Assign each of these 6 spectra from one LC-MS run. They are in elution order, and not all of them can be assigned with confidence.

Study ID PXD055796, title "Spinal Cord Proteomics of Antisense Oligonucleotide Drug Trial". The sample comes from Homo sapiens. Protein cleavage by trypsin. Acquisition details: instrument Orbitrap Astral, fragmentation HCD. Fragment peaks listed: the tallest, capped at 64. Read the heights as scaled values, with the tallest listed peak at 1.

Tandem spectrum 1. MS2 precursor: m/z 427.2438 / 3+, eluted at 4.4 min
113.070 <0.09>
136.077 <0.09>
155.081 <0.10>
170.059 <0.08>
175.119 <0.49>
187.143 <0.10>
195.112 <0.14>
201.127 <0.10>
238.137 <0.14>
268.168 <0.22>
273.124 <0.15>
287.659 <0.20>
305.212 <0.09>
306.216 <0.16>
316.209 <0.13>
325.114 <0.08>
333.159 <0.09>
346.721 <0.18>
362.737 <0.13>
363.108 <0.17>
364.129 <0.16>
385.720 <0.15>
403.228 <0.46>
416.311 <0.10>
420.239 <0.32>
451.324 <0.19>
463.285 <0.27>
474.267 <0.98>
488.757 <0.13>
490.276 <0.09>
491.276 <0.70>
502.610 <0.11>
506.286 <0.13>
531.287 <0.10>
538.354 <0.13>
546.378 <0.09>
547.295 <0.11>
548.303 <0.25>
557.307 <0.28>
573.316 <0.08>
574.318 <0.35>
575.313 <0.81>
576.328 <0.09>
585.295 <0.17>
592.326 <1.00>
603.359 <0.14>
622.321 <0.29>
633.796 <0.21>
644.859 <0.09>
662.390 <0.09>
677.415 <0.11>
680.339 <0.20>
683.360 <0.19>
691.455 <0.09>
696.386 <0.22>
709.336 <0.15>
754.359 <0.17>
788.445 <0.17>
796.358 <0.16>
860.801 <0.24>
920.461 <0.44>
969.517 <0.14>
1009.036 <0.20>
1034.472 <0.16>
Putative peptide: (+304.21)-DATLTALDR
Certainty: 0.99
Protein: Trifunctional enzyme subunit alpha, mitochondrial (HADHA, P40939)
Measured neutral mass: 1278.710 Da
Residues the ladder does not order: L7-D8
Labelled peaks:
175.119 y1
305.212 intact tag
403.228 y3
420.239 b1
463.285 a2
474.267 y4
491.276 b2
557.307 y5-H2O
574.318 b3-H2O
575.313 y5
592.326 b3
788.445 b5-H2O

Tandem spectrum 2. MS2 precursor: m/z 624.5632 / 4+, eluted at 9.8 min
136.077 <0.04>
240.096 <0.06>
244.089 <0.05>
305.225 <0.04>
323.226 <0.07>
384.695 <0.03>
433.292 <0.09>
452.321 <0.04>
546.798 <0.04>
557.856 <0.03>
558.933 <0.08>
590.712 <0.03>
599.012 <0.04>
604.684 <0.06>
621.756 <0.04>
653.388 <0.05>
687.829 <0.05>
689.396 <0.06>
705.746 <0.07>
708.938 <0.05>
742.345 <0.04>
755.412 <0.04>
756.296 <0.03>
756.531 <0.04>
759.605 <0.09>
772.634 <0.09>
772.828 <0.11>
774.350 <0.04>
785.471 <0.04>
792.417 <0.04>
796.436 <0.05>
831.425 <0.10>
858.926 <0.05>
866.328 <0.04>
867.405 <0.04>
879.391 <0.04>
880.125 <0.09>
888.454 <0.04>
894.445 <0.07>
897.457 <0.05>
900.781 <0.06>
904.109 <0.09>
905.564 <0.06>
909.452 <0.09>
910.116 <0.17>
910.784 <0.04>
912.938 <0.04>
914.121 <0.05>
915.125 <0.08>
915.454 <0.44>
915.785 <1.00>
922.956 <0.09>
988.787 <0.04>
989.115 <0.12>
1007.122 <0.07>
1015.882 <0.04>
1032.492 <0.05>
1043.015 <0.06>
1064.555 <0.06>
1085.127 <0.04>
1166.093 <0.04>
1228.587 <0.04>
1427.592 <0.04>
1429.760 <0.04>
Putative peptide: (+304.21)-QQQLEQEQFHAFEEMIR
Certainty: 0.60
Lower-ranked matches: another sequence or form (0.40)
Measured neutral mass: 2494.224 Da
Labelled peaks:
689.396 b3
774.350 y12-NH3^2
1032.492 y8

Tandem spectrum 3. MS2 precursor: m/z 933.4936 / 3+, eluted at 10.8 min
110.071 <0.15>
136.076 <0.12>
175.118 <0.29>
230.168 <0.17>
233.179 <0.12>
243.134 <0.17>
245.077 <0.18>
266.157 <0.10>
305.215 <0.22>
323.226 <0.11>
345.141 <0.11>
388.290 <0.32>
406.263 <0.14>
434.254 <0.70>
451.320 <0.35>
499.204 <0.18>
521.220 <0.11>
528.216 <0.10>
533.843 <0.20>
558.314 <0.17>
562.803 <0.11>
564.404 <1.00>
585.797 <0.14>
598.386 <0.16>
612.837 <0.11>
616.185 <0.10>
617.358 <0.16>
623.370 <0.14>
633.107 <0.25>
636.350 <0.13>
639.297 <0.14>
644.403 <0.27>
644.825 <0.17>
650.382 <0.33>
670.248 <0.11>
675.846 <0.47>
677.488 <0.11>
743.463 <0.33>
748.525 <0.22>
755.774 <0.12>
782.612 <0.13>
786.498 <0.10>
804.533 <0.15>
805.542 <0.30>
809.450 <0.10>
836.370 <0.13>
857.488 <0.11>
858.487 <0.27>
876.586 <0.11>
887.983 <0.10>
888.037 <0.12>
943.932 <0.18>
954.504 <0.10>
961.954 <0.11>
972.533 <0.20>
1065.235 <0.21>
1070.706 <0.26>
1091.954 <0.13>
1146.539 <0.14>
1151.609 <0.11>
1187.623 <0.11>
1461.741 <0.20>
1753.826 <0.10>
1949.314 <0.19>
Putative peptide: (+304.21)-EPIVDNTNYGADEEAAGALLK(+304.21)
Certainty: 0.99
Protein: Spectrin alpha chain, erythrocytic 1 (SPTA1, P02549)
Measured neutral mass: 2797.459 Da
Residues the ladder does not order: P2-V4, T7-N8, Y9-A15
Labelled peaks:
136.076 immonium Y
305.215 intact tag
406.263 a1
434.254 b1
451.320 y1
564.404 y2
677.488 y3
743.463 b4
748.525 y4
805.542 y5
858.487 b5
876.586 y6
972.533 b6
1187.623 b8

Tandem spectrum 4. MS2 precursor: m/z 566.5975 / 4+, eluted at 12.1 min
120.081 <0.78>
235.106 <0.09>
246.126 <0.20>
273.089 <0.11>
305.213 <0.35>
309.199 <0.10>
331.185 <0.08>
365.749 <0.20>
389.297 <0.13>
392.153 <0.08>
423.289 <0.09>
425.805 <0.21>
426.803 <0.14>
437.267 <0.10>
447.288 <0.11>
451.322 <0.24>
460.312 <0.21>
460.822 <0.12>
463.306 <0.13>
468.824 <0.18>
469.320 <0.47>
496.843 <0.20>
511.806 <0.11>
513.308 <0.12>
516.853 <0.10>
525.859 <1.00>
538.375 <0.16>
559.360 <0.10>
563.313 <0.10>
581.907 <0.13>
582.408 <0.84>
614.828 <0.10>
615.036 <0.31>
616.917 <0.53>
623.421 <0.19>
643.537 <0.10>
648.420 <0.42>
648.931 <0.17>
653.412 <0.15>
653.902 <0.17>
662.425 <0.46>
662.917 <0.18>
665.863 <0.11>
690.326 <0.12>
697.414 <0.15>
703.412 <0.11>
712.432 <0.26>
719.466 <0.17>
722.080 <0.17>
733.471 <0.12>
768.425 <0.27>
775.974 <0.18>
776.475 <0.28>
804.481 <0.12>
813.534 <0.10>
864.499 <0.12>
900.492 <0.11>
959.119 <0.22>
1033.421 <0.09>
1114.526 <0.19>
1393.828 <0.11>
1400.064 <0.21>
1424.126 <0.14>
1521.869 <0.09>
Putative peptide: (+304.21)-K(+304.21)LSLLC(+57.02)IDFNK(+304.21)
Certainty: 0.99
Protein: Thimet oligopeptidase (THOP1, P52888)
Measured neutral mass: 2262.361 Da
Residues the ladder does not order: K1-L2, I7-D8, F9-N10
Labelled peaks:
120.081 immonium F
305.213 intact tag
425.805 b2^2
451.322 y1
460.312 b3-H2O^2
469.320 b3^2
516.853 b4-H2O^2
525.859 b4^2
582.408 b5^2
653.412 b6-H2O^2
653.902 b6-NH3^2
662.425 b6^2
712.432 y3
776.475 b8^2

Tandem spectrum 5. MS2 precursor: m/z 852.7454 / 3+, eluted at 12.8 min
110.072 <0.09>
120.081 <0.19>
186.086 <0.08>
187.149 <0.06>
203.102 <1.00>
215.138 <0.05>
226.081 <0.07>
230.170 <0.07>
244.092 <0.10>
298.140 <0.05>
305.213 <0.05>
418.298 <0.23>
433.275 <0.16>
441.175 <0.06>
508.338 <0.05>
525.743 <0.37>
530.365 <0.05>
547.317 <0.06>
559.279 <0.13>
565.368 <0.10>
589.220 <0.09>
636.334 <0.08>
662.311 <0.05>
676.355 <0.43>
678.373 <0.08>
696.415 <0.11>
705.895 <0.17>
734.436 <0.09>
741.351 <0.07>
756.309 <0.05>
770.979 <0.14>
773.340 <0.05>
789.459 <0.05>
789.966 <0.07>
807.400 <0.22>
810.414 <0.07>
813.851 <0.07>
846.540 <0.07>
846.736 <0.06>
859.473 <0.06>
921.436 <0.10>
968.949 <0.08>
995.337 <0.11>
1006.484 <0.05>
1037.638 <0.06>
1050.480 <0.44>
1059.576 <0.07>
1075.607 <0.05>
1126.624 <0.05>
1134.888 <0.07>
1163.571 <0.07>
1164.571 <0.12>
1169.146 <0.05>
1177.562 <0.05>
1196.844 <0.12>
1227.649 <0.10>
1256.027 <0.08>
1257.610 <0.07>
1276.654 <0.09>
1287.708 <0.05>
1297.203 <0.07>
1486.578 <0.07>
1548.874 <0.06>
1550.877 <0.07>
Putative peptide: (+304.21)-QNEMNELISDSGQNAITGFPS
Certainty: 0.90
Protein: Gap junction beta-6 protein (GJB6, O95452)
Measured neutral mass: 2555.214 Da
Residues the ladder does not order: S9-F19, P20-S21
Labelled peaks:
120.081 immonium F
203.102 y2
305.213 intact tag
433.275 b1
547.317 b2
676.355 b3
807.400 b4
846.736 precursor-H2O^3
921.436 b5
1050.480 b6
1163.571 b7
1276.654 b8
Probable co-eluting peptide: (+304.21)-LFMYGPLAGK(+304.21) (2+), giving y2 508.338, b2 565.368, y6 846.540, b4 859.473, b7 1126.624, y9 1287.708

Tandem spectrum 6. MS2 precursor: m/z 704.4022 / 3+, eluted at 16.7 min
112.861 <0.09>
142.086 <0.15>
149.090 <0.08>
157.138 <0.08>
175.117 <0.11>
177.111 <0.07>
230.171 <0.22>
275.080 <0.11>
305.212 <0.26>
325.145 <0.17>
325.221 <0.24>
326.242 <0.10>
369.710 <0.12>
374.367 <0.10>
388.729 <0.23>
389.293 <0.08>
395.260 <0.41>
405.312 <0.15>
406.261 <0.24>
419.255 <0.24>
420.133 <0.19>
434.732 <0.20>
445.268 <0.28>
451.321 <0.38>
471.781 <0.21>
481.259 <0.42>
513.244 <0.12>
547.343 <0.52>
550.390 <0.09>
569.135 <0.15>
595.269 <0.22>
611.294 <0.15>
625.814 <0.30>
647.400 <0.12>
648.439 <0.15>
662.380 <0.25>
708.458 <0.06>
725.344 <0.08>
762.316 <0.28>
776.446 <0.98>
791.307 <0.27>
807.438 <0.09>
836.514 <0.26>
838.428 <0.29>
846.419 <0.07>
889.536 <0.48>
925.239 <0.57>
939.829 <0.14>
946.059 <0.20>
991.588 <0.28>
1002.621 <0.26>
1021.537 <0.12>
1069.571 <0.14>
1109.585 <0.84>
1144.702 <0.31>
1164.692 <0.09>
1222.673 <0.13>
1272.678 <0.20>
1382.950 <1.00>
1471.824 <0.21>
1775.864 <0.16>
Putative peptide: (+304.21)-ELTGALIASLINC(+57.02)YIR
Certainty: 0.99
Protein: Nuclear pore complex protein Nup155 (NUP155, O75694)
Measured neutral mass: 2110.185 Da
Residues the ladder does not order: E1-L2, T3-A5, A8-L10, C13-I15
Labelled peaks:
175.117 y1
406.261 a1
547.343 b2
611.294 y4
725.344 y5
776.446 b5
838.428 y6
889.536 b6
1002.621 b7
1109.585 y9
1222.673 y10